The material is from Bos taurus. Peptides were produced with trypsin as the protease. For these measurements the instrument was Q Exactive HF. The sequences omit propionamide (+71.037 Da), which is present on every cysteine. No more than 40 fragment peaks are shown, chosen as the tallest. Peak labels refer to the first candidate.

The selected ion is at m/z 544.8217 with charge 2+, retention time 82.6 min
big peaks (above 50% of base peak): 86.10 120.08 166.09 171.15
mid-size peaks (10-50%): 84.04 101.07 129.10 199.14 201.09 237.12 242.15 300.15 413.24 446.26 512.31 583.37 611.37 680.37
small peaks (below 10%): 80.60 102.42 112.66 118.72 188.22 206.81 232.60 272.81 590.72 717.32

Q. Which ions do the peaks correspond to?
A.
166.09 → y1
237.12 → y2
199.14 → b2
512.31 → b5
611.37 → b6
171.15 → a2
201.09 → internal AE
242.15 → internal IQ
300.15 → internal AEV
413.24 → internal VLAE
84.04 → E-18 immonium
86.10 → L/I immonium
101.07 → Q immonium
120.08 → F immonium

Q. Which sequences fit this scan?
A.
1) VVLAEVIQAF (confident, 99%)

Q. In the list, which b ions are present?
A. b2, b5 and b6.

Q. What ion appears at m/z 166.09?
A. The ion at m/z 166.09 is y1, corresponding to the last residue (F), charge 1+.

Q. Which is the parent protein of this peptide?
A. Protein C10 (Q32KM2), residues 18 to 27 (not unique: other genes encoding it, 1).

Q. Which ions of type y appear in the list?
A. y1 and y2.